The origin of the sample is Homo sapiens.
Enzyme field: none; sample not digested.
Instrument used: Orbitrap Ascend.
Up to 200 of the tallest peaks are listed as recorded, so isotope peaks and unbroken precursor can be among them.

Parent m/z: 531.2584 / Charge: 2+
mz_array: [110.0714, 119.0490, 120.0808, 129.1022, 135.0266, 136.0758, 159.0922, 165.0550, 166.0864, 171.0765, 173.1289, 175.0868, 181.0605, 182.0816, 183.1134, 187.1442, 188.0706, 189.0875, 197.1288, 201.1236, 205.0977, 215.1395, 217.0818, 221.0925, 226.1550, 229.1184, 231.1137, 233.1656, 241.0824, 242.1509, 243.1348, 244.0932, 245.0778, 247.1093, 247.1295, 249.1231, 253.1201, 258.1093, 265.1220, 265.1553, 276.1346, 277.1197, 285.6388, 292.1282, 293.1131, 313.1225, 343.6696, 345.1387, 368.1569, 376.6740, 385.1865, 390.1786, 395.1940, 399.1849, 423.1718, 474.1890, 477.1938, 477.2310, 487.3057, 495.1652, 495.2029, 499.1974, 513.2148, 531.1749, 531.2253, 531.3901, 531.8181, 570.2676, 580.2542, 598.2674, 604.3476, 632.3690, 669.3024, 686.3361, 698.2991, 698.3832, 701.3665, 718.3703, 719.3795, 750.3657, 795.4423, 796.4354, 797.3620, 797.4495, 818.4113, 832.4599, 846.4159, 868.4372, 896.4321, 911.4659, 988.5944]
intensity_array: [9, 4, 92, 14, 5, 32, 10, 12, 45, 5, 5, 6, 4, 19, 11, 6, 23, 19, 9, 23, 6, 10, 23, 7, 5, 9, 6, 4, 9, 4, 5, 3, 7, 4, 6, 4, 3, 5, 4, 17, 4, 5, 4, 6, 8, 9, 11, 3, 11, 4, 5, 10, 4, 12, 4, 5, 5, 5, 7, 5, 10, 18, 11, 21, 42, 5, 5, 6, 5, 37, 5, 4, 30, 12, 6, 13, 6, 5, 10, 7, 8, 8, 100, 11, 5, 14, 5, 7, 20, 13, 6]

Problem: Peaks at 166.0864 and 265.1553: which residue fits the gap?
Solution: The step is 99.0689; valine (V) has residue mass 99.0684 and matches it.

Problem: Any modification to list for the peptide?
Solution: No modifications to list.

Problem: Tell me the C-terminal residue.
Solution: Phenylalanine, F.

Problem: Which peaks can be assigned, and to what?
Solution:
166.09  y1 +F
265.16  y2 +V
368.16  b3 +TEH
499.20  b4 +M
598.27  b5 +V
669.30  b6 +A
797.36  b7 +Q
399.18  b7++
896.43  b8 +V
580.25  b5-H2O
390.18  b7-H2O++
570.27  a5
868.44  a8
110.07  imm. H
120.08  imm. F

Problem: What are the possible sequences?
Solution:
1. TEHMVAQVF	99%

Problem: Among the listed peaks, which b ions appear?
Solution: b3, b4, b5, b6, b7 and b8.

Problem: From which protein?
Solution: Activating molecule in BECN1-regulated autophagy protein 1 (AMBRA1, Q9C0C7), residues 971 to 979.